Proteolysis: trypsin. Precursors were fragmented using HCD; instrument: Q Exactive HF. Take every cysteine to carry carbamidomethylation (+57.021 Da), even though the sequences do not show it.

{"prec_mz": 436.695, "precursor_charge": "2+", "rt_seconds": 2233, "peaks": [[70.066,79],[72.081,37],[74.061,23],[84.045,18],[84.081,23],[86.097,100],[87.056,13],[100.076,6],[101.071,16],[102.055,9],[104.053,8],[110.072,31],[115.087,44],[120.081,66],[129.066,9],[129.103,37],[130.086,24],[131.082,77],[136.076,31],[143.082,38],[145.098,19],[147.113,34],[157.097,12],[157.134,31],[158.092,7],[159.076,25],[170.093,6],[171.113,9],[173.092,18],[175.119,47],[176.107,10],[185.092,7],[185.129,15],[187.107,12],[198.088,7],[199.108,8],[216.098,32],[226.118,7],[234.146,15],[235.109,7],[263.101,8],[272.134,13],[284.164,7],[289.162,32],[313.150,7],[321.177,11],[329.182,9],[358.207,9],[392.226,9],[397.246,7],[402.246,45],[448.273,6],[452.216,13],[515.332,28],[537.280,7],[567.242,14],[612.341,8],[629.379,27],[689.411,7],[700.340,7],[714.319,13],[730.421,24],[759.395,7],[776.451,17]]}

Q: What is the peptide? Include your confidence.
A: SAFDMSSK
Confidence: almost certain

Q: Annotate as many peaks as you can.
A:
mz,ion
147.11,y1
234.15,y2
321.18,y3
452.22,y4
567.24,y5
714.32,y6
159.08,b2
129.10,y1-H2O
130.09,y1-NH3
131.08,a2
84.08,immonium K-NH3
104.05,immonium M
120.08,immonium F

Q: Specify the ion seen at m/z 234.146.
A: At m/z 234.146: y2, corresponding to the last 2 residues (SK), charge 1+.

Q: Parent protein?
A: Inactive angiotensin-converting enzyme-related protein (acn-1, Q18581, Caenorhabditis elegans), residues 360 to 367.

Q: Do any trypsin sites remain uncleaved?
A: Missed cleavages: none.